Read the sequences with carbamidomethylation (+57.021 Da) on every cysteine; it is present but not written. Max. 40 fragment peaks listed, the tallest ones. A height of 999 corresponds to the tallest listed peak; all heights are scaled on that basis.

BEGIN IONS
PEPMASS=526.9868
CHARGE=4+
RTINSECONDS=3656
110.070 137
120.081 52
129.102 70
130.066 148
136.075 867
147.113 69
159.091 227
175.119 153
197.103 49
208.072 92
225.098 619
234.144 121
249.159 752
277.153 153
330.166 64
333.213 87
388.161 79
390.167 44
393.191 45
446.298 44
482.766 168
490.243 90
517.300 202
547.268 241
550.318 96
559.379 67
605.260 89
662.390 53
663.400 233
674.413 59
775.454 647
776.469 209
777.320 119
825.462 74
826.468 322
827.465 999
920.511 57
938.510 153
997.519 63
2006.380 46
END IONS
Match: KPDPSGHM[Oxidation]VEDYWGPSMR (0.90)
Modifications: oxidation on M8
Molecular formula: C91H133N25O29S2
Bond coverage: 5 of 17
Protein: Dynein, axonemal, heavy chain 3, isoform D (Dnah3, Q9VZ77)
Precursor neutral mass: 2103.918 Da
Interpreted peaks: 175.119 = y1, 393.191 = y3, 197.103 = y3^2, 490.243 = y4, 547.268 = y5, 605.260 = b11^2, 110.070 = imm. H, 136.075 = imm. Y, 159.091 = imm. W
Probable second peptide in the scan: LYTDLIVSK (2+, m/z 526.31): 147.113 = y1, 234.144 = y2, 277.153 = b2, 333.213 = y3, 446.298 = y4, 559.379 = y5, 775.454 = y7

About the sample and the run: Taxon: Drosophila melanogaster. Experimental condition: strain: w1118; material: sperm from seminal vesicles; time: 7 days old; medium: cornmeal medium. The proteins were cleaved with trypsin. For these measurements the instrument was Q Exactive.